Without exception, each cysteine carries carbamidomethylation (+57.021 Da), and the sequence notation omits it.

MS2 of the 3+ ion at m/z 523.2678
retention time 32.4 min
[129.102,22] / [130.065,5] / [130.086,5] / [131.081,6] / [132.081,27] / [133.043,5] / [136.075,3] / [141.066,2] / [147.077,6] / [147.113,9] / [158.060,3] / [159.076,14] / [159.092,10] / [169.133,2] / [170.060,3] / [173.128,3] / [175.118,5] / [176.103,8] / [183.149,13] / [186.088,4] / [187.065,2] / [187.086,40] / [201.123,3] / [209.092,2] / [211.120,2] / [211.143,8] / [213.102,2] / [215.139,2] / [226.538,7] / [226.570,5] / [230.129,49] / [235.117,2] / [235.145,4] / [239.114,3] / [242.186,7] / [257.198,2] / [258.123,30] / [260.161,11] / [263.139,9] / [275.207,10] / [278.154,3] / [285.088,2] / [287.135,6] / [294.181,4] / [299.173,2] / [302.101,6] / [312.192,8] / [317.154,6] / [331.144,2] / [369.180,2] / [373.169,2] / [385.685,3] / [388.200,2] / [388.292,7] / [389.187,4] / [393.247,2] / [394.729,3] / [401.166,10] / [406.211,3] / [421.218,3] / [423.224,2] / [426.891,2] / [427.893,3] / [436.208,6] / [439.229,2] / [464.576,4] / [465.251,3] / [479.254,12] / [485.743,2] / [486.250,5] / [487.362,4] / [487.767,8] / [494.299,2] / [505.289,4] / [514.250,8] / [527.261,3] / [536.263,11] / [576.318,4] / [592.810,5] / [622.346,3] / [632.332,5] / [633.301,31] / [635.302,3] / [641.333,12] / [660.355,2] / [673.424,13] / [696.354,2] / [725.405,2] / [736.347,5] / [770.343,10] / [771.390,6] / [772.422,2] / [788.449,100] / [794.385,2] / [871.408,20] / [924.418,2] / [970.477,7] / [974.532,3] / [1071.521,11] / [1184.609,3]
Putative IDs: {"TGQPLTVTHPEMTR": "firm, 99%"}
Mass error: -0.5 ppm; Neutral mass: 1566.782 Da
Fragment annotation: a2 at 131.081, b2-H2O at 141.066, b2 at 159.076, y1 at 175.118, b3 at 287.135, internal PLT-H2O at 294.181, internal PLT at 312.192, y5²⁺ at 317.154, y6²⁺ at 385.685, y11³⁺ at 427.893, y7²⁺ at 436.208, internal TVTH at 439.229, b5-H2O at 479.254, y8²⁺ at 485.743, y9-H2O²⁺ at 527.261, y9²⁺ at 536.263, y10²⁺ at 592.810, y11-H2O²⁺ at 632.332, y5 at 633.301, y11²⁺ at 641.333, y12-H2O²⁺ at 696.354, y7 at 871.408, y8 at 970.477, y9 at 1071.521, y10 at 1184.609

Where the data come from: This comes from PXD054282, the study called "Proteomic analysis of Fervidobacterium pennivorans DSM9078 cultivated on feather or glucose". The sample was prepared from Fervidobacterium pennivorans DSM 9078. Proteolysis: trypsin. MS instrument: Orbitrap Exploris 480.